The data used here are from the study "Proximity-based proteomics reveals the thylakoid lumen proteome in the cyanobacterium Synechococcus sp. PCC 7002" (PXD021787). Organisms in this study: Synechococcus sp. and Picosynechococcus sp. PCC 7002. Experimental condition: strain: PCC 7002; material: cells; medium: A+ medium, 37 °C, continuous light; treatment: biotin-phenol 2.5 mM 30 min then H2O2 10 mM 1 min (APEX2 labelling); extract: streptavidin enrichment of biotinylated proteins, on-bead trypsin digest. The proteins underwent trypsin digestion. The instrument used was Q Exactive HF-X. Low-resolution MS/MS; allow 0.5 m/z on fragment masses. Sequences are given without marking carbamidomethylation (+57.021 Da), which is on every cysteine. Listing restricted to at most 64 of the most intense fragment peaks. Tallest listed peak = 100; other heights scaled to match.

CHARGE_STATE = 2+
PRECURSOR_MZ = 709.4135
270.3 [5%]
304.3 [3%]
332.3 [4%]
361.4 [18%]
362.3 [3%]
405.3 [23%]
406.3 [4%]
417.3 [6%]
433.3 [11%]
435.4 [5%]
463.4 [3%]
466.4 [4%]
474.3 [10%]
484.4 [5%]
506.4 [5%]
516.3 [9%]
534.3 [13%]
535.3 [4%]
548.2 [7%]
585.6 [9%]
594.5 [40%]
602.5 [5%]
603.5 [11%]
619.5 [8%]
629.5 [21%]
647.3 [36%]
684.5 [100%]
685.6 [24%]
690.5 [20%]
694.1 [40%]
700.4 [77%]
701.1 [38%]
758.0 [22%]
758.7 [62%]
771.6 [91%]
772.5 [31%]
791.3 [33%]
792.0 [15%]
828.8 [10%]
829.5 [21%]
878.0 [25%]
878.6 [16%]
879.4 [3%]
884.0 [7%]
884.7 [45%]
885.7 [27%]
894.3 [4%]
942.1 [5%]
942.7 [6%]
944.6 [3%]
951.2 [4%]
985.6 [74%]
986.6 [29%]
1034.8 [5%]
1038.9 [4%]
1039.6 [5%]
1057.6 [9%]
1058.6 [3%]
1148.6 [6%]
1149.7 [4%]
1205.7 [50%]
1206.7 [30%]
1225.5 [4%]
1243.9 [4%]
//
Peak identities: 270.3 (b3), 361.4 (y2), 362.3 (y2 iso1), 405.3 (a4), 433.3 (b4), 474.3 (y3), 506.4 (a5), 516.3 (b5-H2O), 534.3 (b5), 535.3 (b5 iso1), 603.5 (y10^2), 619.5 (a6), 629.5 (b6-H2O), 647.3 (b6), 684.5 (y5), 685.6 (y5 iso1), 700.4 (precursor-H2O^2), 771.6 (y6), 772.5 (y6 iso1), 884.7 (y7), 885.7 (y7 iso1), 944.6 (b9), 985.6 (y8), 986.6 (y8 iso1), 1039.6 (b10-H2O), 1057.6 (b10), 1058.6 (b10 iso1), 1148.6 (y9), 1149.7 (y9 iso1), 1205.7 (y10), 1206.7 (y10 iso1), 1243.9 (b11)
Call: LVGYTLSPLLWR - secure, 99%
Modified residues: none
Calculated monoisotopic mass: 1416.8129 Da
Error: -0.3 ppm
Protein match: DNA topoisomerase 1 (topA, A0ABT6F0C2)
Location: 157-168
Residues the ladder does not order: L1-V2, P8-L9